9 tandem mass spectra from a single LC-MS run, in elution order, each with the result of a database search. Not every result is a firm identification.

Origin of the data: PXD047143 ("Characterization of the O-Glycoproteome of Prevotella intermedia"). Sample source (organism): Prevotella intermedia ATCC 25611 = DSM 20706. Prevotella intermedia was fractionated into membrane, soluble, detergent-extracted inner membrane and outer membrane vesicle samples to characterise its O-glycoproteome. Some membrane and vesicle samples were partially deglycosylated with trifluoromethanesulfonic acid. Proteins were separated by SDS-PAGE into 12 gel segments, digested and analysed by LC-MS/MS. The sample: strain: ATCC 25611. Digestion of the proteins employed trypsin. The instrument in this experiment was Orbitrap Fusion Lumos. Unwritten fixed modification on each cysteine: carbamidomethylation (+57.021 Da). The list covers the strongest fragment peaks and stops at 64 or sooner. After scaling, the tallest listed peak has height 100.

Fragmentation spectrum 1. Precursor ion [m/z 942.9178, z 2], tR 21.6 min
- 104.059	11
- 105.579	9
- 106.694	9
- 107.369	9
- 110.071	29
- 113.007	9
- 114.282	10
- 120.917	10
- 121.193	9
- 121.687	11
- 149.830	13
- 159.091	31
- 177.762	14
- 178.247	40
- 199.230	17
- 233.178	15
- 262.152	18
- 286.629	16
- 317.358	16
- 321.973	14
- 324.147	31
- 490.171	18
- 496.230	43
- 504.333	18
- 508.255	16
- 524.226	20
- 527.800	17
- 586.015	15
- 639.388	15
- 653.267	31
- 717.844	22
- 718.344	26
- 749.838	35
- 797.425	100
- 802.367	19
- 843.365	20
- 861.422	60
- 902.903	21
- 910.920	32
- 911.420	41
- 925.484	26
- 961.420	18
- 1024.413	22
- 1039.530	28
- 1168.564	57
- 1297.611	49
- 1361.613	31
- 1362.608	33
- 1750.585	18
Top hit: AEWHEENQPQQM[Oxidation]VSR
Confidence: probable
Mods: oxidation on M12
Molecular formula: C78H117N25O28S
Share of listed intensity explained: 63%
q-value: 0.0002
Neutral mass: 1883.821 Da
Identified fragments:
110.07	Imm-H
159.09	Imm-W
262.15	y2
496.23	a4
508.26	y4
524.23	b4
653.27	b5
717.84	y12-64(2+)
718.34	y12-64(2+)+i
749.84	y12(2+)
797.43	y7-64
861.42	y7
910.92	prec-64(2+)
911.42	prec-64(2+)+i
925.48	y8-64
1024.41	b8
1039.53	y9-64
1168.56	y10-64
1297.61	y11-64
1361.61	y11
1362.61	y11+i

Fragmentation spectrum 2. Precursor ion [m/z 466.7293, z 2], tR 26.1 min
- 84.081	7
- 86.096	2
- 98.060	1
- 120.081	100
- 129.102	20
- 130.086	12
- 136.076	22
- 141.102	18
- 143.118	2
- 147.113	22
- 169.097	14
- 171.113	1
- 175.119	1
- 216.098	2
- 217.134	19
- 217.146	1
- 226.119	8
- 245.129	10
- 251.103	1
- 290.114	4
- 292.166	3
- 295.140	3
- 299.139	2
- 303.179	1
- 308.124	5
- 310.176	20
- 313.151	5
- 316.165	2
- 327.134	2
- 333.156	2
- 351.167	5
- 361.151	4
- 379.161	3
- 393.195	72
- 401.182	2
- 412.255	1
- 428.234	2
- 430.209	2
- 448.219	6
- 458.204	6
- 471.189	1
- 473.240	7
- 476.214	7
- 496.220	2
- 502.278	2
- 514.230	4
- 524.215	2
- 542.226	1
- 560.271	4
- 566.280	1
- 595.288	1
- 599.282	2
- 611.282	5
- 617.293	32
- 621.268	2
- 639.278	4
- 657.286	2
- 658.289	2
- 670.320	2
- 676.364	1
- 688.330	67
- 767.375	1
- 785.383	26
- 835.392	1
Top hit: FPAGSYYK
Confidence: confident
Mods: none
Molecular formula: C46H61N9O12
Share of listed intensity explained: 89%
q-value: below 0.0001
Neutral mass: 931.444 Da
Identified fragments:
84.08	Imm-K-17
120.08	Imm-F
129.10	y1-18
130.09	y1-17
136.08	Imm-Y
141.10	internal-PA-28
147.11	y1
169.10	internal-PA
216.10	internal-AGS
217.13	a2
226.12	internal-PAG
245.13	b2
251.10	internal-SY
290.11	internal-GSY-18
292.17	y2-18
299.14	internal-YY-28
308.12	internal-GSY
310.18	y2
313.15	internal-PAGS
316.17	b3
327.13	internal-YY
379.16	internal-AGSY
393.20	y7(2+)
471.19	internal-GSYY
473.24	y3
476.21	internal-PAGSY
560.27	y4
599.28	y5-18
617.29	y5
639.28	internal-PAGSYY
670.32	y6-18
688.33	y6
767.38	y7-18
785.38	y7

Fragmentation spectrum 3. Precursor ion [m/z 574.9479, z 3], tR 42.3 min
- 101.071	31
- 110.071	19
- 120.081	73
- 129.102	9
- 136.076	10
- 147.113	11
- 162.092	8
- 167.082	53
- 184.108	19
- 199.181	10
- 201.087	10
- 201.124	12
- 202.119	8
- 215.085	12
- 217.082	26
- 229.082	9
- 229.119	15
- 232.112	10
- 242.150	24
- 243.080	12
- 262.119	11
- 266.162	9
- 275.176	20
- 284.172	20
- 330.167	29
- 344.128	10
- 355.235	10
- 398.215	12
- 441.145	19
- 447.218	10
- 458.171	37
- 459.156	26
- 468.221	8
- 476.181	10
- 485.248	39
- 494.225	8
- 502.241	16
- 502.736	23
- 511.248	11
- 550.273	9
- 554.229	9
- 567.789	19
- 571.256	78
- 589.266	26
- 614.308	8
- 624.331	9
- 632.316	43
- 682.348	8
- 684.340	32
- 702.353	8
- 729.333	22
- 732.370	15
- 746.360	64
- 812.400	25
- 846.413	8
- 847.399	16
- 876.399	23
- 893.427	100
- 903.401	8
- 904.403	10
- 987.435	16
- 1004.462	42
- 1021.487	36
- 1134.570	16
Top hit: QMTDLLQFNFSNHK
Confidence: confident
Mods: none
Molecular formula: C76H115N21O23S
Share of listed intensity explained: 80%
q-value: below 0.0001
Neutral mass: 1721.822 Da
Identified fragments:
101.07	a1
110.07	Imm-H
120.08	Imm-F
129.10	y1-18
147.11	y1
201.12	internal-DL-28
217.08	internal-TD
229.12	internal-DL
232.11	a2
242.15	internal-LQ
243.08	b2-17
262.12	internal-FN
266.16	y2-18
284.17	y2
330.17	internal-TDL
344.13	b3-17
355.24	internal-LLQ
398.22	y3
447.22	y7(2+)
458.17	b4-18
459.16	b4-17
468.22	y4-17
476.18	b4
485.25	y4
502.24	y8-18(2+)
502.74	y8-17(2+)
511.25	y8(2+)
567.79	y9(2+)
571.26	b5-18
589.27	b5
614.31	y5-18
624.33	y10(2+)
632.32	y5
684.34	b6-18
702.35	b6
729.33	y6-17
732.37	y12(2+)
746.36	y6
812.40	b7-18
876.40	y7-17
893.43	y7
1004.46	y8-17
1021.49	y8
1134.57	y9

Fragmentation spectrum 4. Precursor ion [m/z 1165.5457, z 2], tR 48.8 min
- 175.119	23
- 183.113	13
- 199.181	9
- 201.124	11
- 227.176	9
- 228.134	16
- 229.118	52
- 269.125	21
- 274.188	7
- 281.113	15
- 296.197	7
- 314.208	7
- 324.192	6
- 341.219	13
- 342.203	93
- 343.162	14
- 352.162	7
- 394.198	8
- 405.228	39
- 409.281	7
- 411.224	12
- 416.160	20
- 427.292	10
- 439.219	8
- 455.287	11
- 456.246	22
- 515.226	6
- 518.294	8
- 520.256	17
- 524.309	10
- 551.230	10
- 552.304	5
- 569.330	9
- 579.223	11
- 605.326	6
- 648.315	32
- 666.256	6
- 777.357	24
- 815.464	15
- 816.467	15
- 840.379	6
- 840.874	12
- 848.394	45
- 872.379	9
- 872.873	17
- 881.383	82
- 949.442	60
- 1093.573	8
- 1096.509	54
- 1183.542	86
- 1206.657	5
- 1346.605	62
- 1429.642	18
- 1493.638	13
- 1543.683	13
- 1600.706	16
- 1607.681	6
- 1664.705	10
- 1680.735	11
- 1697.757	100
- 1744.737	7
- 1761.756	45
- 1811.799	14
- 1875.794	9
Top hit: IDLLNPGNM[Oxidation]YSFTAEQDMVR
Confidence: confident
Mods: oxidation on M9
Molecular formula: C100H156N26O34S2
Share of listed intensity explained: 85%
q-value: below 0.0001
Neutral mass: 2329.077 Da
Identified fragments:
175.12	y1
199.18	internal-LL-28
201.12	a2
227.18	internal-LL
228.13	internal-LN
229.12	b2
269.13	internal-NPG
274.19	y2
314.21	a3
324.19	b3-18
341.22	internal-LLN
342.20	b3
405.23	y3
416.16	internal-PGNM[Oxidation]
427.29	a4
455.29	b4
456.25	internal-DLLN
520.26	y4
552.30	b5-17
569.33	b5
579.22	internal-PGNM[Oxidation]Y
648.32	y5
666.26	internal-PGNM[Oxidation]YS
777.36	y6
848.39	y7
872.38	y15-18(2+)
872.87	y15-17(2+)
881.38	y15(2+)
949.44	y8
1096.51	y9
1183.54	y10
1346.61	y11
1429.64	y12-64
1493.64	y12
1543.68	y13-64
1600.71	y14-64
1607.68	y13
1664.71	y14
1697.76	y15-64
1744.74	y15-17
1761.76	y15
1811.80	y16-64
1875.79	y16

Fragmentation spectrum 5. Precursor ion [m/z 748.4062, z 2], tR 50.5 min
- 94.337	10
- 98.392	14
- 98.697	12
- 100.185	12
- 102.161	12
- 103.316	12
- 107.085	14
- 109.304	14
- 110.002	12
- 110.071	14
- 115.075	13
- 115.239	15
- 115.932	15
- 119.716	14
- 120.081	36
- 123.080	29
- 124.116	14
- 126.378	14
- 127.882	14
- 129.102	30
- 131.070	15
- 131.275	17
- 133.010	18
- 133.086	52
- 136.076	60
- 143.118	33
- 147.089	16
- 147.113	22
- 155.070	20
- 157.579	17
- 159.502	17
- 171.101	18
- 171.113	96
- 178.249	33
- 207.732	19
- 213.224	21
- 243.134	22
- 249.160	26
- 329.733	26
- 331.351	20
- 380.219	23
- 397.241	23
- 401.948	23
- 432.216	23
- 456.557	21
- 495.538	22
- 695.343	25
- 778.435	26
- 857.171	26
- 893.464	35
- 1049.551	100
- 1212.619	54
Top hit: VALYGVDFLIEEK
Confidence: confident
Mods: none
Molecular formula: C71H110N14O21
Share of listed intensity explained: 38%
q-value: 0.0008
Neutral mass: 1494.798 Da
Identified fragments:
120.08	Imm-F
129.10	y1-18
136.08	Imm-Y
143.12	a2
147.11	y1
171.11	b2
778.44	y6
893.46	y7
1049.55	y9
1212.62	y10

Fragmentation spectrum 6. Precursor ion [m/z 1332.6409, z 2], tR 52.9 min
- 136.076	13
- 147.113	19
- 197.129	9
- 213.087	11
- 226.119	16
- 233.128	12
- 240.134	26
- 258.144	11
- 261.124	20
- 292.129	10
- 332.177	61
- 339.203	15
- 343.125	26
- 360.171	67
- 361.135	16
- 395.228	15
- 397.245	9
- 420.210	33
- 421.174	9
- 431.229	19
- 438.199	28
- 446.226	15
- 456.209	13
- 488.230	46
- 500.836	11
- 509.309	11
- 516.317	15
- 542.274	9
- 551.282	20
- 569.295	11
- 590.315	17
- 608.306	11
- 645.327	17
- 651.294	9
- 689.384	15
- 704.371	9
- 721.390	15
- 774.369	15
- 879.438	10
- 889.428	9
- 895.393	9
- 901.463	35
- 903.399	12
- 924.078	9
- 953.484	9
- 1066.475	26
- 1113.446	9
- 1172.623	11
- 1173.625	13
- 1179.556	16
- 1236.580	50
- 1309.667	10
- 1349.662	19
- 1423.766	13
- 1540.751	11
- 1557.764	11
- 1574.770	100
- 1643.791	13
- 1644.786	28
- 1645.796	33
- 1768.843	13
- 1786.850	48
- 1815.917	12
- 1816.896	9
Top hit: GSLLSEYGAPDPQLGLYEESYTFK
Confidence: confident
Mods: none
Molecular formula: C122H178N26O41
Share of listed intensity explained: 43%
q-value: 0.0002
Neutral mass: 2663.267 Da
Identified fragments:
136.08	Imm-Y
147.11	y1
226.12	internal-GAP
240.13	b3-18
258.14	b3
292.13	internal-YGA
339.20	internal-PQL
395.23	y3
421.17	internal-EYGA
438.20	internal-PDPQ
509.31	internal-PQLGL
551.28	internal-PDPQL
569.30	b6-18
608.31	internal-PDPQLG
645.33	y5
774.37	y6
903.40	y7
1066.48	y8
1179.56	y9
1236.58	y10
1349.66	y11
1574.77	y13
1768.84	y15-18
1786.85	y15

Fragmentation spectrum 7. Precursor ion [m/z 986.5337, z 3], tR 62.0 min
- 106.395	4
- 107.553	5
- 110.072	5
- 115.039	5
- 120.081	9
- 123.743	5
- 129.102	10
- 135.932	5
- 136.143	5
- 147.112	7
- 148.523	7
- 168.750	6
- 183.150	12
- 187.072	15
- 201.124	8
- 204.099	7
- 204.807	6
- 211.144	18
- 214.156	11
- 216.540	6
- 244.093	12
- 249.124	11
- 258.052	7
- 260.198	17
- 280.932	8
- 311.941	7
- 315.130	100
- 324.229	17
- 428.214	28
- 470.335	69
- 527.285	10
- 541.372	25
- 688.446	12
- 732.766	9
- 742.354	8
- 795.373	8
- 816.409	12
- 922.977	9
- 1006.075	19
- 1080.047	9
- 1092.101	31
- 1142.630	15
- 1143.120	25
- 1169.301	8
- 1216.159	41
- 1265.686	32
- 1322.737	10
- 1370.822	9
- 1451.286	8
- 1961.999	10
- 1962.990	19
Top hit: ADQIVFTGDLQNMRPDEILLFAPLLK
Confidence: probable
Mods: none
Molecular formula: C135H217N33O39S
Share of listed intensity explained: 67%
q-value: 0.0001
Neutral mass: 2956.579 Da
Identified fragments:
120.08	Imm-F
129.10	y1-18
147.11	y1
183.15	internal-PL-28
187.07	b2
211.14	internal-PL
244.09	internal-DQ
249.12	internal-FT
260.20	y2
315.13	b3
324.23	internal-PLL
428.21	b4
470.34	y4
527.29	b5
541.37	y5
688.45	y6
1006.08	y17(2+)
1092.10	y19(2+)
1142.63	y20(2+)
1216.16	y21(2+)
1265.69	y22(2+)

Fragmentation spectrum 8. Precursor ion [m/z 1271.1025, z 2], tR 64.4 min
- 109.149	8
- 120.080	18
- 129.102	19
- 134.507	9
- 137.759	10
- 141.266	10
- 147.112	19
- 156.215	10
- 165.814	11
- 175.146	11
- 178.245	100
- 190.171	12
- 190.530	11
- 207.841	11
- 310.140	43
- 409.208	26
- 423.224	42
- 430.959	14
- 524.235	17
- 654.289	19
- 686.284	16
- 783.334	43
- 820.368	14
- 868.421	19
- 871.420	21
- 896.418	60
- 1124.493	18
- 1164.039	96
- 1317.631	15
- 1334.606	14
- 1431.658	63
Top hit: LTPPDICAELPMNAFSLFDFDK
Confidence: probable
Mods: only the fixed ones
Molecular formula: C116H173N25O35S2
Share of listed intensity explained: 54%
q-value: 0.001
Neutral mass: 2540.190 Da
Identified fragments:
120.08	Imm-F
129.10	y1-18
147.11	y1
310.14	internal-PPD
409.21	y3
423.22	internal-PPDI
524.24	y4
654.29	internal-PPDICA
686.28	internal-PDICAE
868.42	b8
871.42	y7
1164.04	y20(2+)
1334.61	y11
1431.66	y12

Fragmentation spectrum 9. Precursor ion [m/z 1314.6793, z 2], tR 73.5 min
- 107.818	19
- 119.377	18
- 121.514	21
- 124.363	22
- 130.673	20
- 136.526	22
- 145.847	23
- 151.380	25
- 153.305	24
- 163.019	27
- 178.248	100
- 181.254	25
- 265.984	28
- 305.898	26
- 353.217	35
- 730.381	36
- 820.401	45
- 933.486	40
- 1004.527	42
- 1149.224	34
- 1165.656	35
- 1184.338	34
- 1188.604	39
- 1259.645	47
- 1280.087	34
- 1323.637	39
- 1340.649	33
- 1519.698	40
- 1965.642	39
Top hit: GIVTLDTFLLTMAM[Oxidation]TALGAETSIDK
Confidence: possible
Other contenders: GIVTLDTFLLTM[Oxidation]AMTALGAETSIDK [unlikely]
The fragments leave the site open.
Neutral mass: 2627.344 Da
Identified fragments (best match):
353.22	b4-18
820.40	y8
933.49	y9
1004.53	y10
1188.60	y12-64
1259.65	y13-64
1323.64	y13